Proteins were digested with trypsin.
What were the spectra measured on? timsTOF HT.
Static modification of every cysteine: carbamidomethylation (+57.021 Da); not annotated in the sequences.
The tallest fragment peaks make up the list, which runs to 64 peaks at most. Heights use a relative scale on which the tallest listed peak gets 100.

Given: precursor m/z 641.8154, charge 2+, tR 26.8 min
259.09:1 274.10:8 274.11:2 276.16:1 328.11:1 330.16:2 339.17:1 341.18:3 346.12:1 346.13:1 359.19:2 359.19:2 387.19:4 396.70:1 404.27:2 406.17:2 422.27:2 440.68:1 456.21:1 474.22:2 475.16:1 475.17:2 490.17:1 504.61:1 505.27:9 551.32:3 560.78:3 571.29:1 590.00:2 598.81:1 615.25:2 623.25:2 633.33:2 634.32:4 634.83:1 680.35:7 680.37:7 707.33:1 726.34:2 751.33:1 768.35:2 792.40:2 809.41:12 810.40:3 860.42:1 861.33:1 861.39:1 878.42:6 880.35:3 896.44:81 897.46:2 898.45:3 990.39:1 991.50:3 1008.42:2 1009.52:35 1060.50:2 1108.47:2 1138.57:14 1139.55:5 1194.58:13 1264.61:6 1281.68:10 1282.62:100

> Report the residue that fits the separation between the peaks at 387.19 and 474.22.
A residue mass of 87.03, that of serine (S), matches the observed gap of 87.03.

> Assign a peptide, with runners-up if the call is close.
SGEISEEEFKK - 99%

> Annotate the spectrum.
{"259.09": "internal EE", "274.10": "b3+", "330.16": "internal EIS", "359.19": "a4+", "387.19": "b4+", "396.70": "y6-NH3++", "404.27": "y3-H2O+", "422.27": "y3+", "456.21": "b5-H2O+", "474.22": "b5+", "475.17": "internal SEEE", "505.27": "y8++", "551.32": "y4+", "560.78": "y9-H2O++", "680.35": "y5+", "809.41": "y6+", "861.33": "b8+", "878.42": "y7-H2O+", "896.44": "y7+", "990.39": "b9-H2O+", "991.50": "y8-H2O+", "1008.42": "b9+", "1009.52": "y8+", "1138.57": "y9+", "1282.62": "prec+"}

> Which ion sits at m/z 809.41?
The peak at m/z 809.41 is y6+: the last 6 residues (EEEFKK), charge 1+.

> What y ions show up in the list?
y3, y4, y5, y6, y7, y8 and y9.